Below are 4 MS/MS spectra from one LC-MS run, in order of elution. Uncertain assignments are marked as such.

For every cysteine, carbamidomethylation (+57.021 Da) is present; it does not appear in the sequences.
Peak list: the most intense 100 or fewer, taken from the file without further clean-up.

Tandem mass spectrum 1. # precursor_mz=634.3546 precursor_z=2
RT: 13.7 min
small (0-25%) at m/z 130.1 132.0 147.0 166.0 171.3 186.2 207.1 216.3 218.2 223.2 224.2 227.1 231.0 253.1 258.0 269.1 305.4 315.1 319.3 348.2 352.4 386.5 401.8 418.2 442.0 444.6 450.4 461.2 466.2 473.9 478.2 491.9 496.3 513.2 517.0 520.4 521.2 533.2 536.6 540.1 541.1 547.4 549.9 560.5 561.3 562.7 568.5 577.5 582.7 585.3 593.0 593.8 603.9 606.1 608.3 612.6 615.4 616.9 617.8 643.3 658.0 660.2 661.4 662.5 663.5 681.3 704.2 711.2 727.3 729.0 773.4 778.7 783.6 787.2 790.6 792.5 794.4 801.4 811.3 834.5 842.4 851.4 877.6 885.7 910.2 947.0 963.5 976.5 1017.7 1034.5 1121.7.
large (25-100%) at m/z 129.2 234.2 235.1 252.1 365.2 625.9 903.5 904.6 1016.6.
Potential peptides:
1. NHIIKDQ(deam)LASK, confident
Fragment annotation:
* 129.2 = y_1-H2O
* 147.0 = y_1
* 234.2 = y_2
* 235.1 = b_2-NH3
* 252.1 = b_2
* 348.2 = b_3-NH3
* 365.2 = b_3
* 418.2 = y_4
* 450.4 = a_4
* 461.2 = b_4-NH3
* 478.2 = b_4
* 547.4 = y_5
* 577.5 = y_10 2+
* 662.5 = y_6
* 773.4 = y_7-NH3
* 903.5 = y_8
* 963.5 = b_8
* 1016.6 = y_9
* 1017.7 = y_9 iso1
* 1034.5 = b_9

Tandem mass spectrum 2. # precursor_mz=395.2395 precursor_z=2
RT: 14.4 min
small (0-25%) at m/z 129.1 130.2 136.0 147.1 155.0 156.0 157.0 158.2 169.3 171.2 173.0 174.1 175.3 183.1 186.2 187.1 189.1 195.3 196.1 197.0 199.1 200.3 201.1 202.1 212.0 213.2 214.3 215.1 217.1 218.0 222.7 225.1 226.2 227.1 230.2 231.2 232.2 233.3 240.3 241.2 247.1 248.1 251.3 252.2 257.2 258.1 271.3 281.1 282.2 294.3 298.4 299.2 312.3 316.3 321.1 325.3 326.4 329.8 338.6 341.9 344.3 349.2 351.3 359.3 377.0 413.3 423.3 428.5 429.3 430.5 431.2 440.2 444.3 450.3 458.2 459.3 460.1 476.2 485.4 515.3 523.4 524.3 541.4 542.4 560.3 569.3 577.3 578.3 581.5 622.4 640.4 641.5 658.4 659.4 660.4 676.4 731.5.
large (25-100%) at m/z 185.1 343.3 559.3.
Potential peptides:
1. ETLSKVL, possible
2. ETISKVI, possible
The I/L forms fit the peaks equally well.
Fragment annotation (best match):
* 213.2 = y_2-H2O or b_2-H2O
* 316.3 = a_3
* 431.2 = b_4
* 541.4 = y_5-H2O or b_5-H2O
* 559.3 = y_5 or b_5
* 640.4 = b_6-H2O
* 658.4 = b_6
* 659.4 = b_6 iso1

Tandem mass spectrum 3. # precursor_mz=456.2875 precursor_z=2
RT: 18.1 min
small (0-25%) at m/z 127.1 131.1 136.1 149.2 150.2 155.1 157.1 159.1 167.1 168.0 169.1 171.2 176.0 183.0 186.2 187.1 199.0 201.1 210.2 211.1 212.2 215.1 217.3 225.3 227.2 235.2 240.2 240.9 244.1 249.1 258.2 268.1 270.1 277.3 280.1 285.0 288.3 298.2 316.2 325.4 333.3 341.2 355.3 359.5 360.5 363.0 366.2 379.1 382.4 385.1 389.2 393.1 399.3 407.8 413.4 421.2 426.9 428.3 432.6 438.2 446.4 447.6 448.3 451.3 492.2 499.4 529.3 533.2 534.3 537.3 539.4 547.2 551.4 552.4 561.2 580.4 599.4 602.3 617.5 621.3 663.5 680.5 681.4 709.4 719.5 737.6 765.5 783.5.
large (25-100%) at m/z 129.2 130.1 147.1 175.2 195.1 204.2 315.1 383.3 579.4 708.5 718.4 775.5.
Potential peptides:
1. RLLPVQ(deam)GK, confident
Fragment annotation:
* 129.2 = a_1 or y_1-H2O
* 147.1 = y_1
* 186.2 = y_2-H2O
* 204.2 = y_2
* 270.1 = b_2
* 315.1 = y_3-H2O
* 333.3 = y_3
* 355.3 = a_3
* 366.2 = b_3-NH3
* 383.3 = b_3
* 529.3 = y_5
* 579.4 = b_5
* 580.4 = b_5 iso1
* 708.5 = b_6
* 709.4 = b_6 iso1
* 765.5 = b_7

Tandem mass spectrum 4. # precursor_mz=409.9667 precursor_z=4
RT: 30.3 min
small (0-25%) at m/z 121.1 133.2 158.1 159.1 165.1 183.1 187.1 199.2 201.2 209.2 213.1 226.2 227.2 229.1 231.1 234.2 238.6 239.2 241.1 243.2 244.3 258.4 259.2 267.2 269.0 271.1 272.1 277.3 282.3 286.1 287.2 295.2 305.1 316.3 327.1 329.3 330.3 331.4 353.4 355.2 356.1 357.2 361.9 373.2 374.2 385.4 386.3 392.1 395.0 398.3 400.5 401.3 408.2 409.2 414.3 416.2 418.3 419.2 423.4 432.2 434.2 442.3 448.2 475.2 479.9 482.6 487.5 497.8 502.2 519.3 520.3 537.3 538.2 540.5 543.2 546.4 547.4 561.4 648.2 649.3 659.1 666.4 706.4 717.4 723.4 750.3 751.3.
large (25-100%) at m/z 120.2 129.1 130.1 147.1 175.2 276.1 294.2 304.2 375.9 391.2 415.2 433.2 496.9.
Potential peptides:
1. FQVHTHLQ(deam)VIEER, confident
Fragment annotation:
* 120.2 = imm F
* 158.1 = y_1-NH3
* 175.2 = y_1
* 276.1 = b_2
* 286.1 = y_2-H2O
* 304.2 = y_2
* 357.2 = b_3-H2O
* 415.2 = y_3-H2O
* 433.2 = y_3
* 434.2 = y_3 iso1
* 496.9 = b_8 2+
* 546.4 = y_4 or b_9 2+
* 750.3 = b_6

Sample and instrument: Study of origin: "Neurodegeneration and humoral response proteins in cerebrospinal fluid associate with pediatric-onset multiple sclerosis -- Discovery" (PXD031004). Species of origin: Homo sapiens. Sample conditions: material: cerebrospinal fluid; time: first demyelinating attack. Cleaved with trypsin. Source instrument: Orbitrap Fusion. Fragments were measured at unit resolution, so match them within 0.5 m/z.